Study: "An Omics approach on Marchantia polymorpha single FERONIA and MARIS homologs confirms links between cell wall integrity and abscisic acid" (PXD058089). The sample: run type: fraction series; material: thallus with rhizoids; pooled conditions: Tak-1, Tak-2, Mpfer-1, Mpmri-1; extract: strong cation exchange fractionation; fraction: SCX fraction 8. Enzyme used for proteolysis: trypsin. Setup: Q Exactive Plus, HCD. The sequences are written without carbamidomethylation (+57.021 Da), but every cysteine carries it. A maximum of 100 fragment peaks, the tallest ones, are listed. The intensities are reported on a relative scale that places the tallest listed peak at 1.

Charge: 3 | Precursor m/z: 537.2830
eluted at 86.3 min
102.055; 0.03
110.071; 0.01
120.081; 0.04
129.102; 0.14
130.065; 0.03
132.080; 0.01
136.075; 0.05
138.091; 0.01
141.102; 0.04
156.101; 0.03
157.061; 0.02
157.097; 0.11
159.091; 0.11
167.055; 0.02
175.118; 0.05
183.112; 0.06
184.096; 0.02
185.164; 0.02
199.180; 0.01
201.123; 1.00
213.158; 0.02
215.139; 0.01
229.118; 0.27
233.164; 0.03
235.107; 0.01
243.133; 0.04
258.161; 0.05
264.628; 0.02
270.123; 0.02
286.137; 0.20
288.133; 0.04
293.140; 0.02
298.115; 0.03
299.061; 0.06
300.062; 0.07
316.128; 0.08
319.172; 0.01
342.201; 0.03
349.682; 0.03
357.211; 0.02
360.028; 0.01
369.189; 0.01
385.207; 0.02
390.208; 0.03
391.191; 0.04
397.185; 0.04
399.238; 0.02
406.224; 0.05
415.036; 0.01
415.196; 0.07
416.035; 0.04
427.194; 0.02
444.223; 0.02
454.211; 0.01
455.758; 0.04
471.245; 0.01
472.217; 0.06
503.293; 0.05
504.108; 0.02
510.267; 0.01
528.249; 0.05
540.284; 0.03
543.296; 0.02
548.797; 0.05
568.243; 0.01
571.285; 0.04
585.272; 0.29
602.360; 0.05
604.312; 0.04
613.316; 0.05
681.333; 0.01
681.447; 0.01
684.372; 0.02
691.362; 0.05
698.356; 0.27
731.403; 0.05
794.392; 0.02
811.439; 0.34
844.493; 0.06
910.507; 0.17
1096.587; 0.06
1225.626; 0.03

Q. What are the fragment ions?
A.
y_1 +R: 175.118
y_3 +SE: 391.191
y_4 +H: 528.249
y_4^2+: 264.628
y_5 +G: 585.272
y_5^2+: 293.140
y_6 +L: 698.356
y_6^2+: 349.682
y_7 +I: 811.439
y_7^2+: 406.224
y_8 +V: 910.507
y_8^2+: 455.758
y_9 +W: 1096.587
y_9^2+: 548.797
y_10 +E: 1225.626
y_10^2+: 613.316
y_12^2+ +GV: 691.362
b_2 +DL: 229.118
b_3 +G: 286.137
b_4 +V: 385.207
y_5-17: 568.243
y_6-17: 681.333
y_9-17^2+: 540.284
y_10-18^2+: 604.312
a_2: 201.123
a_4: 357.211
int GV-28: 129.102
int GV: 157.097
int VI-28: 185.164
int VI: 213.158
int EW-28: 288.133
int EW-18: 298.115
int EW: 316.128
int VEW-18: 397.185
int WVI: 399.238
int VEW: 415.196
int GVEW: 472.217
Imm-E: 102.055
Imm-H: 110.071
Imm-W: 159.091

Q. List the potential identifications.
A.
1) DLGVEWVILGHSER [confident, 99%]
Likely also present: DILEVLASGR, charge 2, m/z 536.80; its peaks: y_3 319.172, b_3 342.201, y_4 390.208, b_4 471.245, y_5 503.293, y_6 602.360, y_7 731.403